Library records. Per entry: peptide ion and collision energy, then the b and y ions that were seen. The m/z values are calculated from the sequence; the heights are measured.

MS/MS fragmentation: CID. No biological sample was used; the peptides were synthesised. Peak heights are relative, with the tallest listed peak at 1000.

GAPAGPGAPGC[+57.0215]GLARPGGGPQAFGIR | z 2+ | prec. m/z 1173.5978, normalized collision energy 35
1) 354.177,"20" <b5+>
2) 451.230,"80" <b6+>
3) 492.293,"40" <y4+>
4) 508.251,"20" <b7+>
5) 563.330,"50" <y5+>
6) 579.289,"50" <b8+>
7) 642.352,"10" <y13++>
8) 676.341,"30" <b9+>
9) 694.349,"10" <b16++>
10) 698.894,"20" <y14++>
11) 727.405,"60" <y15++>
12) 733.363,"10" <b10+>
13) 751.370,"30" <b18++>
14) 788.441,"80" <y7+>
15) 807.420,"30" <y16++>
16) 828.407,"40" <b20++>
17) 835.931,"20" <y17++>
18) 845.463,"70" <y8+>
19) 884.457,"360" <y18++>
20) 892.436,"10" <b21++>
21) 893.393,"30" <b11+>
22) 902.484,"100" <y9+>
23) 919.976,"60" <y19++>
24) 927.955,"10" <b22++>
25) 948.487,"30" <y20++>
26) 950.415,"10" <b12+>
27) 959.506,"60" <y10+>
28) 997.013,"150" <y21++>
29) 1001.489,"20" <b23++>
30) 1025.524,"200" <y22++>
31) 1030.000,"10" <b24++>
32) 1056.558,"1000" <y11+>
33) 1061.042,"40" <y23++>
34) 1063.499,"30" <b13+>
35) 1086.542,"30" <b25++>
36) 1109.569,"440" <y24++>
37) 1134.536,"60" <b14+>
38) 1145.087,"40" <y25++>
39) 1212.660,"20" <y12+>
40) 1283.697,"20" <y13+>
41) 1290.637,"320" <b15+>
42) 1396.781,"30" <y14+>
43) 1444.711,"30" <b17+>
44) 1453.802,"20" <y15+>
45) 1501.733,"50" <b18+>
46) 1558.754,"50" <b19+>
47) 1613.833,"20" <y16+>
48) 1655.807,"20" <b20+>
49) 1767.907,"20" <y18+>
50) 1783.866,"20" <b21+>
51) 1854.903,"30" <b22+>

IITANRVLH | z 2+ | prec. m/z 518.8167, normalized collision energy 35
1) 156.077,"190" <y1+>
2) 227.175,"140" <b2+>
3) 269.161,"80" <y2+>
4) 319.690,"10" <y5++>
5) 328.223,"60" <b3+>
6) 335.206,"10" <b6++>
7) 355.209,"30" <y6++>
8) 368.229,"30" <y3+>
9) 384.740,"20" <b7++>
10) 399.260,"20" <b4+>
11) 405.733,"780" <y7++>
12) 441.282,"30" <b8++>
13) 462.275,"180" <y8++>
14) 524.330,"10" <y4+>
15) 638.373,"140" <y5+>
16) 669.404,"70" <b6+>
17) 709.410,"170" <y6+>
18) 768.473,"200" <b7+>
19) 810.458,"1000" <y7+>
20) 881.557,"950" <b8+>
21) 923.542,"20" <y8+>

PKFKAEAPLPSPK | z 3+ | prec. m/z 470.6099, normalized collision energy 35
1) 147.113,"40" <y1+>
2) 187.115,"20" <b3++>
3) 214.629,"30" <y4++>
4) 226.155,"250" <b2+>
5) 244.166,"190" <y2+>
6) 251.163,"30" <b4++>
7) 271.171,"10" <y5++>
8) 286.681,"50" <b5++>
9) 319.697,"470" <y6++>
10) 331.198,"50" <y3+>
11) 351.203,"120" <b6++>
12) 355.216,"130" <y7++>
13) 373.223,"130" <b3+>
14) 386.721,"890" <b7++>
15) 419.737,"30" <y8++>
16) 428.250,"730" <y4+>
17) 435.248,"310" <b8++>
18) 455.256,"60" <y9++>
19) 491.790,"300" <b9++>
20) 501.318,"90" <b4+>
21) 519.303,"140" <y10++>
22) 540.316,"140" <b10++>
23) 541.334,"200" <y5+>
24) 572.355,"120" <b5+>
25) 583.832,"300" <b11++>
26) 592.837,"730" <y11++>
27) 632.358,"170" <b12++>
28) 638.387,"1000" <y6+>
29) 656.885,"830" <y12++>
30) 701.398,"90" <b6+>
31) 709.424,"200" <y7+>
32) 772.435,"340" <b7+>
33) 838.467,"70" <y8+>
34) 909.504,"130" <y9+>
35) 982.572,"40" <b9+>

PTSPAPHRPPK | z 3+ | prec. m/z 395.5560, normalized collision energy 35
1) 171.113,"100" <y3++>
2) 199.108,"90" <b2+>
3) 286.140,"20" <b3+>
4) 317.693,"80" <y5++>
5) 341.218,"100" <y3+>
6) 344.674,"40" <b7++>
7) 366.219,"260" <y6++>
8) 383.193,"240" <b4+>
9) 401.738,"20" <y7++>
10) 422.725,"60" <b8++>
11) 450.264,"280" <y8++>
12) 454.230,"70" <b5+>
13) 471.251,"20" <b9++>
14) 493.780,"1000" <y9++>
15) 497.319,"70" <y4+>
16) 519.778,"20" <b10++>
17) 544.304,"630" <y10++>
18) 634.378,"30" <y5+>
19) 731.431,"50" <y6+>

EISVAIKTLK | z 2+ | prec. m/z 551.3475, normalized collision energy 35
1) 243.134,"167" <b2+>
2) 361.245,"250" <y3+>
3) 430.284,"500" <y8++>
4) 486.826,"250" <y9++>
5) 489.340,"250" <y4+>
6) 602.424,"333" <y5+>
7) 673.461,"833" <y6+>
8) 772.529,"250" <y7+>
9) 859.561,"1000" <y8+>
10) 955.582,"83" <b9+>

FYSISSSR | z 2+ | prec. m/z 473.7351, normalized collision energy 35
1) 262.151,"20" <y2+>
2) 311.139,"400" <b2+>
3) 349.183,"60" <y3+>
4) 398.171,"90" <b3+>
5) 436.215,"250" <y4+>
6) 511.255,"20" <b4+>
7) 549.299,"110" <y5+>
8) 598.287,"10" <b5+>
9) 636.331,"1000" <y6+>
10) 799.394,"20" <y7+>

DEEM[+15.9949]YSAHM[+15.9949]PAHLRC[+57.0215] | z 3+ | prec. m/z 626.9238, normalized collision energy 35
1) 245.077,"178" <b2+>
2) 293.150,"44" <y4++>
3) 335.150,"44" <y2+>
4) 374.119,"111" <b3+>
5) 377.195,"89" <y6++>
6) 448.234,"89" <y3+>
7) 450.713,"133" <y7++>
8) 490.177,"22" <b8++>
9) 519.242,"311" <y8++>
10) 521.155,"178" <b4+>
11) 554.761,"133" <y9++>
12) 563.694,"44" <b9++>
13) 585.293,"355" <y4+>
14) 598.277,"711" <y10++>
15) 612.221,"67" <b10++>
16) 647.739,"267" <b11++>
17) 656.330,"67" <y5+>
18) 679.808,"822" <y11++>
19) 684.218,"67" <b5+>
20) 716.269,"67" <b12++>
21) 753.382,"1000" <y6+>
22) 771.250,"44" <b6+>
23) 772.811,"44" <b13++>
24) 817.847,"755" <y13++>
25) 842.287,"44" <b7+>
26) 850.861,"111" <b14++>
27) 882.369,"22" <y14++>
28) 900.418,"44" <y7+>
29) 979.346,"22" <b8+>